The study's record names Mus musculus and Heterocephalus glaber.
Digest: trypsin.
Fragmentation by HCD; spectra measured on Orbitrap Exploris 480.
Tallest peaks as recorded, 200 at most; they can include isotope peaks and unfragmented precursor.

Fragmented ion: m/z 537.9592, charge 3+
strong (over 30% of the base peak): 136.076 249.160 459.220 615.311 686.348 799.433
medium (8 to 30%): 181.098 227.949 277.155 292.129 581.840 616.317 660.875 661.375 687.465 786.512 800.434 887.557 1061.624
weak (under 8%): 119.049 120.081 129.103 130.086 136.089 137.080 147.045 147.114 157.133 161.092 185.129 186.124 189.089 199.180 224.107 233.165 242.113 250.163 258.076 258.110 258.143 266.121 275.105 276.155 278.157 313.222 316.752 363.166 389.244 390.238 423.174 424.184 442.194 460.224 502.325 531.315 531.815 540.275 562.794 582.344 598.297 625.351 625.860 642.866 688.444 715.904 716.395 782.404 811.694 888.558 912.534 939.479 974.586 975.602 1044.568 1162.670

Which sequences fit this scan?
YQASTSSTVGKLLEK (prob. 99%)

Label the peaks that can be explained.
129.103 is y(1)-H2O; 130.086 is y(1)-NH3; 136.076 is imm(Y); 137.080 is imm(Y) 13C; 147.114 is y(1); 258.143 is y(2)-H2O; 275.105 is b(2)-NH3; 276.155 is y(2); 292.129 is b(2); 363.166 is b(3); 389.244 is y(3); 502.325 is y(4); 531.315 is y(10)(2+); 531.815 is y(10)(2+) 13C; 581.840 is y(11)(2+); 582.344 is y(11)(2+) 13C; 625.351 is y(12)(2+); 660.875 is y(13)(2+); 661.375 is y(13)(2+) 13C; 715.904 is y(14)-H2O(2+); 716.395 is y(14)-NH3(2+); 786.512 is y(7); 887.557 is y(8); 888.558 is y(8) 13C; 974.586 is y(9); 1061.624 is y(10); 1162.670 is y(11)